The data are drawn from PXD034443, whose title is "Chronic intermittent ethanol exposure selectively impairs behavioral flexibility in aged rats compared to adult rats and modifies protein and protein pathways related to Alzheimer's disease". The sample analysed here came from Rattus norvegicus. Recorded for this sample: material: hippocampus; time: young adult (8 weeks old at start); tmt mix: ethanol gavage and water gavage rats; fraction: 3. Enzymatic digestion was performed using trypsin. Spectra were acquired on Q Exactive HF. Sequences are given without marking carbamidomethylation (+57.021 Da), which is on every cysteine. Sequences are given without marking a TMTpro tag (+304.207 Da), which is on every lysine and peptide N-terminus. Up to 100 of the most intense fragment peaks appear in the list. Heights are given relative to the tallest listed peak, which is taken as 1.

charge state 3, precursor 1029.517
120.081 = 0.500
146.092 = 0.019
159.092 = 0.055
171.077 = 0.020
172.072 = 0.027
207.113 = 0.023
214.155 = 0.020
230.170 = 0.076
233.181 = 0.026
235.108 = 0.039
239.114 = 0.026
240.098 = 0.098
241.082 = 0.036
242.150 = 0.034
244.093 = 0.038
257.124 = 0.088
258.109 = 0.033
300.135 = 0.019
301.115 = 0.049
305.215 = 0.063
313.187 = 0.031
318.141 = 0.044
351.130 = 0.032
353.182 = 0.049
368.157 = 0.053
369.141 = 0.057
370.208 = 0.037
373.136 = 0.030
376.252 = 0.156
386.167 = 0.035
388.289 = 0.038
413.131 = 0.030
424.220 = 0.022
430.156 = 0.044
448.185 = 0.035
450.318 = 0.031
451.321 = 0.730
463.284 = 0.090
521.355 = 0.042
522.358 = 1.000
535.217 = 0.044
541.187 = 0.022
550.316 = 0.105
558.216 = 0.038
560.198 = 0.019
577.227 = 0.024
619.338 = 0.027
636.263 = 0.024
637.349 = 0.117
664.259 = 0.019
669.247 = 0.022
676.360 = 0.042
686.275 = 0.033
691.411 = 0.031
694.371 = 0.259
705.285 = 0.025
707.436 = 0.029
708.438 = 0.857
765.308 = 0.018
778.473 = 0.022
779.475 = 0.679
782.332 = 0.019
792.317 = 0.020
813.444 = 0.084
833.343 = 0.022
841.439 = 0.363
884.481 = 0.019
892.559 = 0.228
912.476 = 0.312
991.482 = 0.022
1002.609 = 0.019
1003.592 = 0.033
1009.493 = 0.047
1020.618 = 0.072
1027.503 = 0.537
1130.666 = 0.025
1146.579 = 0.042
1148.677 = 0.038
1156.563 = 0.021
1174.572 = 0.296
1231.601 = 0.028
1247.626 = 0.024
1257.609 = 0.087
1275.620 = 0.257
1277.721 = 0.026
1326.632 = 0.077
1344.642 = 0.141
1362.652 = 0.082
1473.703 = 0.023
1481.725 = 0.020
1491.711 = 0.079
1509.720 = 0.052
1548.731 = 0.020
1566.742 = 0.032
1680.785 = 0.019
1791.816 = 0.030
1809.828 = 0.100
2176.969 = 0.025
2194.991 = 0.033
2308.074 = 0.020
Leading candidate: ASSSGFADFTSFGNEEQQLAWAK
Estimated probability: 99%
Other candidates: none
Share of listed intensity explained: 88%
Bonds covered: 22 of 22
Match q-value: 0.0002
From protein: Epidermal growth factor receptor substrate 15-like 1 (Eps15l1, A0A8I6A726)
Position in protein: 868-890
Species: Rattus norvegicus
Precursor neutral mass: 3085.529 Da
Identified fragments:
451.321 y1
522.358 y2
708.438 y3
779.475 y4
892.559 y5
1020.618 y6
1148.677 y7
1277.721 y8
376.252 b1
463.284 b2
550.316 b3
637.349 b4
694.371 b5
841.439 b6
912.476 b7
1027.503 b8
1174.572 b9
1275.620 b10
1362.652 b11
1509.720 b12
1566.742 b13
1680.785 b14
1809.828 b15
2194.991 b18
2308.074 b19
691.411 y3-NH3
1003.592 y6-NH3
619.338 b4-H2O
676.360 b5-H2O
1009.493 b8-H2O
1156.563 b9-H2O
1257.609 b10-H2O
1344.642 b11-H2O
1491.711 b12-H2O
1548.731 b13-H2O
1791.816 b15-H2O
2176.969 b18-H2O
813.444 a6
884.481 a7
1146.579 a9
1247.626 a10
1481.725 a12
172.072 int GN
207.113 int SF-CO
214.155 int QL-CO
235.108 int SF
240.098 int EQ-H2O
242.150 int QL
244.093 int NE
257.124 int QQ
258.109 int EQ
301.115 int GNE
313.187 int QLA
368.157 int EQQ-H2O
370.208 int QQL
373.136 int NEE
386.167 int EQQ
430.156 int GNEE
448.185 int FGNE
120.081 imm F
159.092 imm W
305.215 cleaved tag